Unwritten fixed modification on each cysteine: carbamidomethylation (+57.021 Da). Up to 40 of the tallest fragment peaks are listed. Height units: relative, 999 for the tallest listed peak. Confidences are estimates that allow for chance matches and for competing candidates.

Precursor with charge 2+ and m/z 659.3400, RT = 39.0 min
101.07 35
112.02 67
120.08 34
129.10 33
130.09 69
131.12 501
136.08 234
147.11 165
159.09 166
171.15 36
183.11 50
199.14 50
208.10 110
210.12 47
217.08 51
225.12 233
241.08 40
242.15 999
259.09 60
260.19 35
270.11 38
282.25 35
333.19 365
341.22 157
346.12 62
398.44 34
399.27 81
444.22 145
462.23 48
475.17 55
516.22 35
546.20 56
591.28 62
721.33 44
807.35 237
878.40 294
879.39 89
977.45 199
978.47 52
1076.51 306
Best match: IQVVASEEEWK
Probability: 0.99
Competing matches: nothing close
Modifications: none | Chemical formula: C59H92N14O20 | Precursor mass error: +3.2 ppm | Bonds covered: 8 of 10 | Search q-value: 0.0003 | Measured neutral mass: 1316.665 Da | Order not fixed by the main ion series: I1-Q2, S6-E7
Assigned peaks:
mz,ion
242.15,b2
333.19,y2
1076.51,y9
878.40,y7
807.35,y6
225.12,b2-NH3
977.45,y8
159.09,imm(W)
147.11,y1
341.22,b3
444.22,y3-H2O
130.09,y1-NH3
346.12,SEE internal
591.28,y4
259.09,EE internal
475.17,SEEE internal
217.08,SE internal
199.14,VV internal
462.23,y3
241.08,EE-H2O internal
171.15,VV-CO internal
101.07,imm(Q)
129.10,y1-H2O

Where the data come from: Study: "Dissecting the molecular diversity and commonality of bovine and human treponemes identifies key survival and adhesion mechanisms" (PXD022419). Sample details: organism: Treponema pedis; material: cell pellet. Enzyme: trypsin. Mass spectrometer: Q Exactive.